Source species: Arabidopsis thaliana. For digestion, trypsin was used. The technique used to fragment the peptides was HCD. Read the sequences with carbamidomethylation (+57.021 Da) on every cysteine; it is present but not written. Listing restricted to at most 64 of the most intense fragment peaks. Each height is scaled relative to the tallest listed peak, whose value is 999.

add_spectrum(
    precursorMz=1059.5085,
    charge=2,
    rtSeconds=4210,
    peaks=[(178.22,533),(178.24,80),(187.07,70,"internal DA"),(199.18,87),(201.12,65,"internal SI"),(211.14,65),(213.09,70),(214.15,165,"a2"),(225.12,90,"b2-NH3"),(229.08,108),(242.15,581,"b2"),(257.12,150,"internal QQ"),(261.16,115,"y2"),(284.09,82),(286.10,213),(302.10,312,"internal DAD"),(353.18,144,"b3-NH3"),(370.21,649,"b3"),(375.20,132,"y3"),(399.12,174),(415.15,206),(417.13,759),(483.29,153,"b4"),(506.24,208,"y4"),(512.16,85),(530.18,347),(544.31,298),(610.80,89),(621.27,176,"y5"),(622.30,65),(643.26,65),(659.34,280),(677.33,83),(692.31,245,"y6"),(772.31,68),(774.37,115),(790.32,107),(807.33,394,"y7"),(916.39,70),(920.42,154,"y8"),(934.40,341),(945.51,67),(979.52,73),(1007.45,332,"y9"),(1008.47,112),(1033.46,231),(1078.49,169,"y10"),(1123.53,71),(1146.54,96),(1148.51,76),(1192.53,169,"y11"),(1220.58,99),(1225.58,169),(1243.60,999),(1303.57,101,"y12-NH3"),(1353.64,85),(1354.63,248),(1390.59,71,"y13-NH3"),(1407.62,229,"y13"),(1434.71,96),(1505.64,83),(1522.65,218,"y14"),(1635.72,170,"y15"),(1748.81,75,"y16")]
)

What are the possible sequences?
IQQILDSQNASIDADMNNK
Conf.: 0.99

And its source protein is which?
ISWI chromatin-remodeling complex ATPase CHR17 (CHR17, F4JY24), residues 100 to 118; number of other genes with the same peptide: 3.

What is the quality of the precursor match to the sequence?
The expected m/z is 1059.5102, making the error -1.6 ppm.

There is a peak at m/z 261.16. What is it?
Ion: y2. m/z: 261.16. Corresponds to the last 2 residues (NK), charge 1+.